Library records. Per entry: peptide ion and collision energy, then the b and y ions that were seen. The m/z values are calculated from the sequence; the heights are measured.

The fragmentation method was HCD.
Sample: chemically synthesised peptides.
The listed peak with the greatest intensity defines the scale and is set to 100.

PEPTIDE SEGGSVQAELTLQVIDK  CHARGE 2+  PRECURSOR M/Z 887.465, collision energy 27
• pk 147.113 26 y1
• pk 217.082 16 b2
• pk 262.140 29 y2
• pk 274.103 4 b3
• pk 331.125 6 b4
• pk 375.224 36 y3
• pk 418.157 9 b5
• pk 474.292 23 y4
• pk 517.225 16 b6
• pk 602.351 20 y5
• pk 645.284 14 b7
• pk 715.435 18 y6
• pk 716.321 7 b8
• pk 779.428 6 y15(2+)
• pk 816.483 41 y7
• pk 929.567 39 y8
• pk 1058.609 63 y9
• pk 1129.646 100 y10
• pk 1172.579 5 b12
• pk 1257.705 80 y11
• pk 1356.773 20 y12
• pk 1557.848 6 y15

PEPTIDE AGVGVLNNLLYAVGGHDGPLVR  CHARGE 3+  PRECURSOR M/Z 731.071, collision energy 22
• pk 228.134 8 b3
• pk 285.156 11 b4
• pk 384.224 23 b5
• pk 454.241 4 y9(2+)
• pk 497.308 12 b6
• pk 541.346 4 y5
• pk 611.351 2 b7
• pk 620.825 3 y12(2+)
• pk 656.373 3 y6
• pk 677.367 7 y13(2+)
• pk 725.394 31 b8
• pk 733.909 5 y14(2+)
• pk 790.931 12 y15(2+)
• pk 847.952 44 y16(2+)
• pk 904.494 100 y17(2+)
• pk 907.474 3 y9
• pk 954.029 12 y18(2+)
• pk 982.539 47 y19(2+)
• pk 1353.727 2 y13

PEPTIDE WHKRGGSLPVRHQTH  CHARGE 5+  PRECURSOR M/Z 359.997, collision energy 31
• pk 156.077 100 y1
• pk 257.124 17 y2
• pk 261.625 1 y4(2+)
• pk 270.477 1 b7(3+)
• pk 292.160 32 y7(3+)
• pk 324.146 15 b2
• pk 339.675 15 y5(2+)
• pk 361.696 2 b6(2+)
• pk 385.183 4 y3
• pk 389.209 33 y6(2+)
• pk 405.212 22 b7(2+)
• pk 425.579 2 b11(3+)
• pk 437.736 83 y7(2+)
• pk 461.754 7 b8(2+)
• pk 471.265 2 b12(3+)
• pk 491.611 6 y13(3+)
• pk 494.278 3 y8(2+)
• pk 522.242 5 y4
• pk 678.343 6 y5
• pk 777.411 3 y6
• pk 809.417 1 b7

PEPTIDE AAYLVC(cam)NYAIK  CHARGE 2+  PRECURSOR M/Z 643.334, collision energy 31
• pk 143.081 7 b2
• pk 147.113 13 y1
• pk 260.197 7 y2
• pk 306.145 57 b3
• pk 331.234 9 y3
• pk 419.229 14 b4
• pk 434.223 5 y7(2+)
• pk 490.765 3 y8(2+)
• pk 494.297 7 y4
• pk 518.297 3 b5
• pk 572.297 3 y9(2+)
• pk 608.340 11 y5
• pk 768.371 75 y6
• pk 867.439 100 y7
• pk 980.523 46 y8
• pk 1143.587 12 y9

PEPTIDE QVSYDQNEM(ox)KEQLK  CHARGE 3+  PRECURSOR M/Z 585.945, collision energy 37
• pk 147.113 100 y1
• pk 228.134 22 b2
• pk 260.197 63 y2
• pk 315.166 2 b3
• pk 388.255 30 y3
• pk 396.718 8 y6(2+)
• pk 517.298 62 y4
• pk 518.261 10 y8(2+)
• pk 582.290 13 y9(2+)
• pk 639.803 47 y10(2+)
• pk 645.393 44 y5
• pk 721.335 16 y11(2+)
• pk 764.851 19 y12(2+)
• pk 792.428 23 y6
• pk 921.471 15 y7
• pk 1035.514 22 y8
• pk 1163.573 2 y9
• pk 1278.599 7 y10

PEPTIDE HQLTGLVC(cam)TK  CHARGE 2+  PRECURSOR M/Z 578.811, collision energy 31
• pk 147.113 37 y1
• pk 248.160 36 y2
• pk 266.125 100 b2
• pk 375.219 4 b7(2+)
• pk 379.209 17 b3
• pk 389.710 5 y7(2+)
• pk 408.191 58 y3
• pk 480.257 5 b4
• pk 507.260 24 y4
• pk 510.281 10 y9(2+)
• pk 537.278 13 b5
• pk 620.344 6 y5
• pk 650.362 18 b6
• pk 677.365 20 y6
• pk 749.430 20 b7
• pk 778.413 46 y7
• pk 891.497 84 y8
• pk 909.461 10 b8
• pk 1019.555 34 y9

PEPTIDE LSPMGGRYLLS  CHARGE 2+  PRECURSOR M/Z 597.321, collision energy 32
• pk 106.050 7 y1
• pk 201.123 11 b2
• pk 219.134 9 y2
• pk 298.176 1 b3
• pk 431.716 5 b8(2+)
• pk 448.737 1 y8(2+)
• pk 488.258 6 b9(2+)
• pk 497.263 96 y9(2+)
• pk 540.779 3 y10(2+)
• pk 699.361 2 b7
• pk 708.404 7 y6
• pk 765.425 100 y7
• pk 862.424 6 b8
• pk 896.466 71 y8
• pk 975.508 9 b9
• pk 993.519 44 y9
• pk 1080.551 7 y10

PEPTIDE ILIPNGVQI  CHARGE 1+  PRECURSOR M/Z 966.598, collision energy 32
• pk 227.175 13 b2
• pk 260.160 13 y2
• pk 340.259 2 b3
• pk 359.229 1 y3
• pk 416.250 1 y4
• pk 437.312 1 b4
• pk 530.293 2 y5
• pk 608.377 2 b6
• pk 627.346 100 y6
• pk 707.445 4 b7
• pk 740.430 10 y7
• pk 835.504 2 b8

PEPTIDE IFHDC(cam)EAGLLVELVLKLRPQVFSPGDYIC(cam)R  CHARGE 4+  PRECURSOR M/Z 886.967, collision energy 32
• pk 175.119 44 y1
• pk 261.160 17 b2
• pk 398.219 27 b3
• pk 440.703 23 y7(2+)
• pk 513.246 9 b4
• pk 522.234 28 b9(2+)
• pk 578.776 30 b10(2+)
• pk 611.297 42 y4
• pk 628.311 26 b11(2+)
• pk 692.832 31 b12(2+)
• pk 749.374 12 b13(2+)
• pk 764.084 13 y19(3+)
• pk 797.893 19 y13(2+)
• pk 798.908 10 b14(2+)
• pk 854.435 53 y14(2+)
• pk 855.450 39 b15(2+)
• pk 880.398 18 y7
• pk 918.483 70 y15(2+)
• pk 919.498 25 b16(2+)
• pk 930.377 26 b8
• pk 975.025 100 y16(2+)
• pk 976.040 47 b17(2+)
• pk 1024.559 50 y17(2+)
• pk 1043.462 48 b9
• pk 1081.101 37 y18(2+)
• pk 1095.569 21 y28(3+)
• pk 1145.622 55 y19(2+)
• pk 1156.546 35 b10
• pk 1195.157 23 y20(2+)
• pk 1251.699 16 y21(2+)
• pk 1384.657 16 b12

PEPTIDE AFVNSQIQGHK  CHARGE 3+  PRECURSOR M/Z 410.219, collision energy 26
• pk 147.113 6 y1
• pk 219.113 37 b2
• pk 235.130 1 y4(2+)
• pk 284.172 5 y2
• pk 291.672 1 y5(2+)
• pk 318.181 4 b3
• pk 341.193 16 y3
• pk 355.701 2 y6(2+)
• pk 399.217 22 y7(2+)
• pk 432.224 1 b4
• pk 456.238 68 y8(2+)
• pk 469.252 20 y4
• pk 505.773 100 y9(2+)
• pk 519.256 1 b5
• pk 579.307 20 y10(2+)
• pk 582.336 24 y5
• pk 647.315 1 b6
• pk 710.394 9 y6
• pk 797.426 37 y7
• pk 911.469 20 y8
• pk 1010.538 1 y9

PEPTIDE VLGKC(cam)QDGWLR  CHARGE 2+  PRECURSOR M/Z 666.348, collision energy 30
• pk 175.119 22 y1
• pk 213.160 12 b2
• pk 288.203 9 y2
• pk 398.276 2 b4
• pk 531.304 34 y4
• pk 531.761 23 y8(2+)
• pk 558.307 3 b5
• pk 560.272 100 y9(2+)
• pk 616.814 64 y10(2+)
• pk 646.331 18 y5
• pk 774.389 24 y6
• pk 801.392 9 b7
• pk 934.420 85 y7
• pk 1062.515 4 y8
• pk 1119.536 64 y9
• pk 1157.577 4 b10
• pk 1232.620 4 y10

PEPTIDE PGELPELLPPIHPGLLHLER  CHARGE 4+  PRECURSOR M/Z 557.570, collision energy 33
• pk 155.081 2 b2
• pk 175.119 3 y1
• pk 277.656 2 y4(2+)
• pk 284.124 8 b3
• pk 304.162 1 y2
• pk 334.198 1 y5(2+)
• pk 397.208 18 b4
• pk 427.919 4 y11(3+)
• pk 460.270 36 y12(3+)
• pk 467.777 8 y8(2+)
• pk 494.261 2 b5
• pk 536.307 6 y9(2+)
• pk 554.305 4 y4
• pk 592.849 2 y10(2+)
• pk 623.304 27 b6
• pk 641.375 18 y11(2+)
• pk 667.389 1 y5
• pk 689.901 100 y12(2+)
• pk 736.388 25 b7
• pk 746.443 2 y13(2+)
• pk 837.485 3 b16(2+)
• pk 837.494 3 y7
• pk 849.472 3 b8
• pk 934.547 21 y8
• pk 1071.606 3 y9
• pk 1281.743 2 y11

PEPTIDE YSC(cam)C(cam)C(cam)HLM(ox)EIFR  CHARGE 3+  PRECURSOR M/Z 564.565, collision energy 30
• pk 175.119 13 y1
• pk 251.103 24 b2
• pk 322.187 15 y2
• pk 434.630 2 b6(2+)
• pk 435.271 8 y3
• pk 481.250 7 y7(2+)
• pk 561.265 18 y8(2+)
• pk 564.314 40 y4
• pk 641.280 39 y9(2+)
• pk 711.349 19 y5
• pk 721.296 75 y10(2+)
• pk 764.812 100 y11(2+)
• pk 824.433 16 y6
• pk 961.492 10 y7
• pk 1121.523 6 y8
• pk 1281.554 2 y9

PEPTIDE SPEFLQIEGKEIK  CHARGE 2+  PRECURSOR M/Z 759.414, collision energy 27
• pk 147.113 46 y1
• pk 185.092 40 b2
• pk 260.197 66 y2
• pk 314.135 81 b3
• pk 389.239 20 y3
• pk 461.203 66 b4
• pk 472.774 2 y8(2+)
• pk 517.334 8 y4
• pk 529.316 4 y9(2+)
• pk 565.298 2 b10(2+)
• pk 574.287 42 b5
• pk 574.356 40 y5
• pk 602.850 32 y10(2+)
• pk 629.819 30 b11(2+)
• pk 667.372 39 y11(2+)
• pk 686.361 8 b12(2+)
• pk 702.346 41 b6
• pk 703.398 68 y6
• pk 715.898 65 y12(2+)
• pk 815.430 26 b7
• pk 816.483 81 y7
• pk 944.541 100 y8
• pk 1001.494 6 b9
• pk 1057.625 91 y9
• pk 1129.589 9 b10
• pk 1204.694 52 y10
• pk 1258.631 51 b11
• pk 1333.736 27 y11
• pk 1371.715 31 b12